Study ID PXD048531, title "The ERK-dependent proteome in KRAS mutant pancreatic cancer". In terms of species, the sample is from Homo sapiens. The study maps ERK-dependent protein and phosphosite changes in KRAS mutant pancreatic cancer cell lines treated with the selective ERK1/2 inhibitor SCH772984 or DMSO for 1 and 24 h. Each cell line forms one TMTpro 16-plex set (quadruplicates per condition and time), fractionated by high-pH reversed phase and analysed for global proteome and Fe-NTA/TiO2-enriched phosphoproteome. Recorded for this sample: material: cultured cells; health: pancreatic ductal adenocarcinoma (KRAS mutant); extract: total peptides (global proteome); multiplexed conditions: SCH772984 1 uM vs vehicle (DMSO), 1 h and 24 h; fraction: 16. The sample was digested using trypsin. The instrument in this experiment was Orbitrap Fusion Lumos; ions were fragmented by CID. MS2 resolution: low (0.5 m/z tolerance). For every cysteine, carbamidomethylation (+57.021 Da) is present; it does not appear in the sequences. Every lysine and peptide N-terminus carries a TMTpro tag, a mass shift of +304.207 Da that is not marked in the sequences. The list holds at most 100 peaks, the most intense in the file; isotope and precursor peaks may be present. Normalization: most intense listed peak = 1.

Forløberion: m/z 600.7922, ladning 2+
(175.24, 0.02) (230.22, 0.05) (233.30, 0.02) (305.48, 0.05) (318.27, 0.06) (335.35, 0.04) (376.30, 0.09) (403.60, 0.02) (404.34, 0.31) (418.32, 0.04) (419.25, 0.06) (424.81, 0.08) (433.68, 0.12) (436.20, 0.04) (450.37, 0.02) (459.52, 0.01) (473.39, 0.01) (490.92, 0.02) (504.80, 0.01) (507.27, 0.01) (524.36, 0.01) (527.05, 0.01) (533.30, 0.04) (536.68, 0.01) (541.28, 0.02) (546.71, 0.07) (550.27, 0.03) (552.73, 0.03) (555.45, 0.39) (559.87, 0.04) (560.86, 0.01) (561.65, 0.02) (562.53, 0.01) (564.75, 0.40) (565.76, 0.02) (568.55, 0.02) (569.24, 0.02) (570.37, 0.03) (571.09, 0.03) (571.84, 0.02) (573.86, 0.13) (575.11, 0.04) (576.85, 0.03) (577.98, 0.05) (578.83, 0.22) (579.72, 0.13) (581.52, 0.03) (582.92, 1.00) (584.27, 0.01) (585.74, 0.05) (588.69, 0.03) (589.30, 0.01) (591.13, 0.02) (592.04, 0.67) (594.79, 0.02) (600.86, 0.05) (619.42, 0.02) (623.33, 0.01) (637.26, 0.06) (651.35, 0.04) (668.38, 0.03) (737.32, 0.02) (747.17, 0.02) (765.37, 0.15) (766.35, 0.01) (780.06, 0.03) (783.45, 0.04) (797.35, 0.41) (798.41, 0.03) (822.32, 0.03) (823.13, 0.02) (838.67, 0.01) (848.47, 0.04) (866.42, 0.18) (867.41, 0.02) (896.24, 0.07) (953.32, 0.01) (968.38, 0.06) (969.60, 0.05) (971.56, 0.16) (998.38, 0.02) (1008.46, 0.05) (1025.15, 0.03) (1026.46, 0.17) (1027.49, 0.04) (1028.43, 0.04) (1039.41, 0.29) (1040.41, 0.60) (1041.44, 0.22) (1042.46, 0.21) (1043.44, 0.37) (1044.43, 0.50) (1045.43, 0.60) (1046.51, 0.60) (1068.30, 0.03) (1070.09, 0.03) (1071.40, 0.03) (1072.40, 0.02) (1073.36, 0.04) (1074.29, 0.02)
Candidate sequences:
#1 VCSNTCR - near certain
Formula: C40[13C]7H82N14[15N]2O16S2
Theoretical neutral mass: 1199.5712 Da
Mass error: -1.1 ppm
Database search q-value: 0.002
Measured neutral mass: 1199.570 Da
Identified fragments: 175.24 = y1+, 436.20 = y3+, 550.27 = y4+, 637.26 = y5+, 797.35 = y6+, 404.34 = b1+, 651.35 = b3+, 765.37 = b4+, 866.42 = b5+, 1026.46 = b6+, 419.25 = y3-NH3+, 533.30 = y4-NH3+, 848.47 = b5-H2O+, 1008.46 = b6-H2O+, 376.30 = a1+, 592.04 = precursor-H2O++, 766.35 = b4+ 13C, 798.41 = y6+ 13C, 867.41 = b5+ 13C, 1027.49 = b6+ 13C